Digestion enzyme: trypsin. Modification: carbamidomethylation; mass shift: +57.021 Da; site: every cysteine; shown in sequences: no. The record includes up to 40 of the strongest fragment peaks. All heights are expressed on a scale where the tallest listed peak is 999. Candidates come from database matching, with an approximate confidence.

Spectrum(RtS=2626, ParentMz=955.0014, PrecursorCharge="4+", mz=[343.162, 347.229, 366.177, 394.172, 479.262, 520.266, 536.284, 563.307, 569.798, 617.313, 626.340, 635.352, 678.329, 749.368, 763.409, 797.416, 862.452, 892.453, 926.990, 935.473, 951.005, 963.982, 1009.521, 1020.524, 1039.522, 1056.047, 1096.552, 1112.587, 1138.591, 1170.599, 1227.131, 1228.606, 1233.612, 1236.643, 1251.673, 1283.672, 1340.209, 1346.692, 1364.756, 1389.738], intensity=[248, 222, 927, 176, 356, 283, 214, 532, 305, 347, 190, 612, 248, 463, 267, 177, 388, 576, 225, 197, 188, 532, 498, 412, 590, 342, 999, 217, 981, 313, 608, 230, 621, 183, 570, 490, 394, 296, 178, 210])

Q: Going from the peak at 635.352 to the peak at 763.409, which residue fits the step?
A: Spacing 128.057 -> glutamine (Q), residue mass 128.059.

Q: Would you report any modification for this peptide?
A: No, none.

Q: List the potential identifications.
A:
  IHDLGVQEFVIINDLALGHDASIIHSFLADSESLK, firm, 99%

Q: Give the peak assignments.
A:
| m/z | ion |
|---|---|
| 343.16 | internal-IND |
| 347.23 | y3 |
| 366.18 | b3 |
| 479.26 | b4 |
| 520.27 | b9++ |
| 536.28 | b5 |
| 563.31 | y5 |
| 569.80 | b10++ |
| 617.31 | y11++ |
| 626.34 | b11++ |
| 635.35 | b6 |
| 678.33 | y6 |
| 749.37 | y7 |
| 763.41 | b7 |
| 797.42 | b14++ |
| 862.45 | y8 |
| 892.45 | b8 |
| 935.47 | y17++ |
| 963.98 | y18++ |
| 1009.52 | y9 |
| 1020.52 | y19++ |
| 1039.52 | b9 |
| 1056.05 | y20++ |
| 1096.55 | y10 |
| 1112.59 | y21++ |
| 1138.59 | b10 |
| 1170.60 | b22-H2O++ |
| 1227.13 | y23++ |
| 1233.61 | y11 |
| 1251.67 | b11 |
| 1283.67 | y24++ |
| 1340.21 | y25++ |
| 1346.69 | y12 |
| 1364.76 | b12 |
| 1389.74 | y26++ |

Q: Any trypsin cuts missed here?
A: None were missed.

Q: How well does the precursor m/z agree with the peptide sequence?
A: Calculated m/z 955.0006 implies an error of +0.8 ppm.